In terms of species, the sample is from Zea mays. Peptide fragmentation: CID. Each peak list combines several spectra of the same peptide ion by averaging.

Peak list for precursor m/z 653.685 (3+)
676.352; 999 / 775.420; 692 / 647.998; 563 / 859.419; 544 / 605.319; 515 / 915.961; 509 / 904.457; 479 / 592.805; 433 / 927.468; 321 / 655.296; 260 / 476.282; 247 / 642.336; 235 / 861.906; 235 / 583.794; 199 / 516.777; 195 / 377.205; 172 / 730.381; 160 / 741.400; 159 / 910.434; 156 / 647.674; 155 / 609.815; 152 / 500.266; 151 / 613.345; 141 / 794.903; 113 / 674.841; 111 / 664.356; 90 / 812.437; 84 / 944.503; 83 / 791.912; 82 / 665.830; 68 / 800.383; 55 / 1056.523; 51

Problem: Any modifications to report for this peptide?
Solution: Negative.

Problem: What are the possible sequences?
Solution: KLEEIQADKEVAEVTTR
ID confidence: almost certain, 99%

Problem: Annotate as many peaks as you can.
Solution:
377.205	y3
476.282	y4
500.266	b4
516.777	y9++
583.794	b10-H2O++
592.805	b10++
605.319	y5
609.815	y11++
613.345	b5
642.336	b11++
647.674	precursor-H2O+++
647.998	precursor-NH3+++
676.352	y6
730.381	y13++
741.400	b6
775.420	y7
791.912	b14++
794.903	y14++
812.437	b7
859.419	y15++
904.457	y8
910.434	b8-NH3
915.961	y16++
927.468	b8

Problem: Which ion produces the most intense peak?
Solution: Peak at m/z 676.352, assigned y6: the last 6 residues (AEVTTR), charge 1+.

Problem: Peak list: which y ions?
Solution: y3, y4, y5, y6, y7, y8, y9, y11, y13, y14, y15 and y16.

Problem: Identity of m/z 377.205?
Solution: m/z 377.205 = y3; the last 3 residues (TTR), charge 1+.